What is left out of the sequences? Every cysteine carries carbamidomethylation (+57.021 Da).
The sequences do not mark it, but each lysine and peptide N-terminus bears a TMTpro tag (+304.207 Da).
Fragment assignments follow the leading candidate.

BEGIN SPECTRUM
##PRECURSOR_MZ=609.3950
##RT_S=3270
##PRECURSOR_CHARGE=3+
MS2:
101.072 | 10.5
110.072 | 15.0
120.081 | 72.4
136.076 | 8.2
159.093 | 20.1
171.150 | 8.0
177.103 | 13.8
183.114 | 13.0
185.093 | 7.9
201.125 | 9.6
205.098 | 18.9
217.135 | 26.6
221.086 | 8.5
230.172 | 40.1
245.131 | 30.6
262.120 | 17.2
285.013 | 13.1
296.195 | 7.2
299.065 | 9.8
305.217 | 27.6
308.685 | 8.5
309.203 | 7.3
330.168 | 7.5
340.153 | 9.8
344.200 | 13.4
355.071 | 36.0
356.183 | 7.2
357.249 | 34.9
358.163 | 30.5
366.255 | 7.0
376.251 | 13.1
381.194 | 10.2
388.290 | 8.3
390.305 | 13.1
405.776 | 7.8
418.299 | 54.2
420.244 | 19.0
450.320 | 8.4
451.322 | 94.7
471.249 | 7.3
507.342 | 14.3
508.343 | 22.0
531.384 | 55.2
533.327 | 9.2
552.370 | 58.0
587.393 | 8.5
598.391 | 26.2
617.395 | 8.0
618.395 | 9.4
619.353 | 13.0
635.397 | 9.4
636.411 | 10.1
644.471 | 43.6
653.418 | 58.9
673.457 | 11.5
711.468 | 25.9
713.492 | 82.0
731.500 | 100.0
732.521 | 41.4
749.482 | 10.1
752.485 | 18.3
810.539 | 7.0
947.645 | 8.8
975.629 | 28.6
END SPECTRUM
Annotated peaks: b4 at 731.500 | y1 at 451.322 | b4-H2O at 713.492 | F immonium at 120.081 | y3 at 653.418 | y2 at 552.370 | b2 at 531.384 | b1 at 418.299 | b3 at 644.471 | int PF at 245.131 | b6 at 975.629 | cleaved tag at 305.217 | int PF-CO at 217.135 | y4 at 752.485 | int PFV at 344.200 | a1 at 390.305 | int LS-H2O at 183.114 | int LS at 201.125 | int SP at 185.093 | b5-H2O at 810.539
Assignment: IILSPFVVTTK
Certainty: high
Monoisotopic mass: 1825.1574 Da; Cleavages seen: 9 of 10; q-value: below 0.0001; Taxon: Mus musculus; Stretches of unproven order: P5-F6

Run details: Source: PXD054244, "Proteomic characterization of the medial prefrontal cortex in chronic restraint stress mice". The material is from Mus musculus. Chronic restraint stress was used to model depression in mice, and proteins of the medial prefrontal cortex were compared between stressed and control mice by TMT-labelled quantitative proteomics. Differential proteins were analysed for functional enrichment, pointing to synaptic function, autophagy and Wnt2b/beta-catenin signalling. Conditions of this sample: material: medial prefrontal cortex. Digestion was done with trypsin. What were the spectra measured on? Orbitrap Fusion Lumos.